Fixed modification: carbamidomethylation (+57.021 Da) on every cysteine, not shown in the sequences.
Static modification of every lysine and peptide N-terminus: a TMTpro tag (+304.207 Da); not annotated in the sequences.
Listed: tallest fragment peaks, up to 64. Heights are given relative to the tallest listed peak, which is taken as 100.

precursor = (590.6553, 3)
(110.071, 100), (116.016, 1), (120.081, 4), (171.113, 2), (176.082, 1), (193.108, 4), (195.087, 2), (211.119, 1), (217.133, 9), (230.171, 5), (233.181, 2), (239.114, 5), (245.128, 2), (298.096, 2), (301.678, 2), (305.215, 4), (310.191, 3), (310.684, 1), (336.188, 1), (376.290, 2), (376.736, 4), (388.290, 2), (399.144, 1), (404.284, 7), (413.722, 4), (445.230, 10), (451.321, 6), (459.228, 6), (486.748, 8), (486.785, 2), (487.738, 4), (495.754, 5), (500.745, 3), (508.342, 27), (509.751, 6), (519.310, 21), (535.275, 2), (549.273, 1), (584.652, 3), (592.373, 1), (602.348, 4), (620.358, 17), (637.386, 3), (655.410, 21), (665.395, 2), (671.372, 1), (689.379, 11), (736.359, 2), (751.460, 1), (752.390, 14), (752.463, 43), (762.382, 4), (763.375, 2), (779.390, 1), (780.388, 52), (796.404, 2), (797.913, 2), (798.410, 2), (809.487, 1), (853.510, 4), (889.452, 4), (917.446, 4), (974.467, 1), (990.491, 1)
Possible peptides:
* VDTCHTPFGK | 99%
Mods: only the fixed ones
Chemical formula: C66[13C]14H126N16[15N]4O22S
Bonds covered: 9 of 9
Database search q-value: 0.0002
Protein match: DNA mismatch repair protein Msh6 (MSH6, P52701)
Protein positions: 762-771
Organism: Homo sapiens
Neutral mass: 1768.944 Da
Residues whose order the peaks leave open: none
Annotated peaks: 110.071 (Imm-H) | 120.081 (Imm-F) | 211.119 (int. HT-CO) | 217.133 (int. PF-CO) | 239.114 (int. HT) | 245.128 (int. PF) | 298.096 (int. CH) | 305.215 (cleaved tag) | 376.290 (a1+) | 376.736 (y4++) | 399.144 (int. TCH) | 404.284 (b1+) | 451.321 (y1+) | 459.228 (b5++) | 486.785 (y6-H2O++) | 500.745 (b6-H2O++) | 508.342 (y2+) | 509.751 (b6++) | 519.310 (b2+) | 549.273 (b7-H2O++) | 584.652 (p-H2O+++) | 602.348 (b3-H2O+) | 620.358 (b3+) | 655.410 (y3+) | 752.390 (a4+) | 752.463 (y4+) | 762.382 (b4-H2O+) | 780.388 (b4+) | 853.510 (y5+) | 889.452 (a5+) | 917.446 (b5+)

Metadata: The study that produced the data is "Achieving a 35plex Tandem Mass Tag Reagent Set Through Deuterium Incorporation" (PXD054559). Source species: Homo sapiens. Sample details: material: cells. The proteins had been digested by trypsin. The method of fragmentation was HCD.